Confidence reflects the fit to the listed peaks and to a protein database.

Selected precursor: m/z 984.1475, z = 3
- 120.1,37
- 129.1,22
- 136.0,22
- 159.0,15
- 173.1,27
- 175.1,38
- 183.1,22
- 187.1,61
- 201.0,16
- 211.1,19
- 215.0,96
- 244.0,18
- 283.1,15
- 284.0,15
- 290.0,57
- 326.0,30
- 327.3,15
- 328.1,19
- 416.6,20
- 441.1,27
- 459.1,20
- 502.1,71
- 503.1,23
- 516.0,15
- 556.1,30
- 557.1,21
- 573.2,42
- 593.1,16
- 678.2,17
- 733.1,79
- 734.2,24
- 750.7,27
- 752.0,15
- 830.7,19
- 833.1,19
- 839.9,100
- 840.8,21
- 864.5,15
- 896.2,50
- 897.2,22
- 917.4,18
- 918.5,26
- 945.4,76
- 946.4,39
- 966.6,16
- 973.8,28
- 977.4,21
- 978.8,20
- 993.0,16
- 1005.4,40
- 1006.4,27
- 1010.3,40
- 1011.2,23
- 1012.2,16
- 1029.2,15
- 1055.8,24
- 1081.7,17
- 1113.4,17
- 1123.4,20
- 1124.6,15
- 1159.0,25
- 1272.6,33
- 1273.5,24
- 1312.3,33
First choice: DVIPVERPVPGIPLDDDLNYC(cam)APDDR
Reliability: near certain, 99%
Mods: carbamidomethylation on C21
Molecular formula: C128H200N34O44S
Theoretical neutral mass: 2949.4178 Da
Error: +1.0 ppm
Measured neutral mass: 2949.421 Da
Explained peaks:
m/z 175.1: y1 +R
m/z 290.0: y2 +D
m/z 502.1: y4 +PD
m/z 573.2: y5 +A
m/z 733.1: y6 +C(cam)
m/z 896.2: y7 +Y
m/z 1010.3: y8 +N
m/z 1123.4: y9 +L
m/z 839.9: y14++
m/z 973.8: y17++ +PGI
m/z 1312.3: y23++
m/z 215.0: b2 +DV
m/z 328.1: b3 +I
m/z 1005.4: b9
m/z 1272.6: b12 +PGI
m/z 556.1: y5-NH3
m/z 830.7: y14-H2O++
m/z 187.1: a2
m/z 136.0: Imm-Y
m/z 503.1: y4 iso1
m/z 734.2: y6 iso1
m/z 897.2: y7 iso1
m/z 1006.4: b9 iso1
m/z 1011.2: y8 iso1

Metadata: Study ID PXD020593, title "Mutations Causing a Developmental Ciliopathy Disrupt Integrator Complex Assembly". The study covers Drosophila melanogaster and Homo sapiens. Proteolysis: trypsin. Instrument: Orbitrap Fusion. Fragment masses are of low resolution, good to about 0.5 m/z.